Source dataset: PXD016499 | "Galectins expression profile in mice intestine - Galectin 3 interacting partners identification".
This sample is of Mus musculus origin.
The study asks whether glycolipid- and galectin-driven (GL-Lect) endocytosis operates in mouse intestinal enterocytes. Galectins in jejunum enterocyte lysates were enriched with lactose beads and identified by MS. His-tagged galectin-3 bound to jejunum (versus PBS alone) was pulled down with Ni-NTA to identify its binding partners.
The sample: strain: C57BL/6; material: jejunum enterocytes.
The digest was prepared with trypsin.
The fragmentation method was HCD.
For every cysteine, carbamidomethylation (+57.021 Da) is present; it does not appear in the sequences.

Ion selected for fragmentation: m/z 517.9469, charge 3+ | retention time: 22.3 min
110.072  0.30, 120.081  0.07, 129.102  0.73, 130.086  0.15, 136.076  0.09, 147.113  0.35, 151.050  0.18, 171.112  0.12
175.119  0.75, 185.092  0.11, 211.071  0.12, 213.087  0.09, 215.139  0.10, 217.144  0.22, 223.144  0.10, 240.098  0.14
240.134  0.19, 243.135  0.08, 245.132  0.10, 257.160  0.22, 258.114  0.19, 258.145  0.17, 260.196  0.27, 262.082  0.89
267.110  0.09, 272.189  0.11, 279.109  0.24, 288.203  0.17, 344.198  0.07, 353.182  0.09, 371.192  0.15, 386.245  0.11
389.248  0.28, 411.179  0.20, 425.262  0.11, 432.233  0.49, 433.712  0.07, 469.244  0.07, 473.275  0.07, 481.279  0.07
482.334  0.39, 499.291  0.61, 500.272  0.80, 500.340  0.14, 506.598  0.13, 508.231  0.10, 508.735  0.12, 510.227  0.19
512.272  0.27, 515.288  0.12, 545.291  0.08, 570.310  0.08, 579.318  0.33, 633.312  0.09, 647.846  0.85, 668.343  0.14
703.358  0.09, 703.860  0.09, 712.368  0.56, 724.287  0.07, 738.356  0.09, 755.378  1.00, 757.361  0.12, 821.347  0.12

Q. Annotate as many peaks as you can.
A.
| m/z | ion |
|---|---|
| 175.119 | y1+ |
| 272.189 | y4++ |
| 386.245 | y6++ |
| 515.288 | y8++ |
| 579.318 | y9++ |
| 647.846 | y10++ |
| 432.233 | y10+++ |
| 712.368 | y11++ |
| 258.145 | b2+ |
| 570.310 | y9-H2O++ |
| 703.358 | y11-H2O++ |
| 703.860 | y11-NH3++ |
| 240.134 | b2-H2O+ |
| 512.272 | p-NH3+++ |
| 110.072 | imm. H |

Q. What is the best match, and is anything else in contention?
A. {"KEHQEEVEVLRR": "99%"}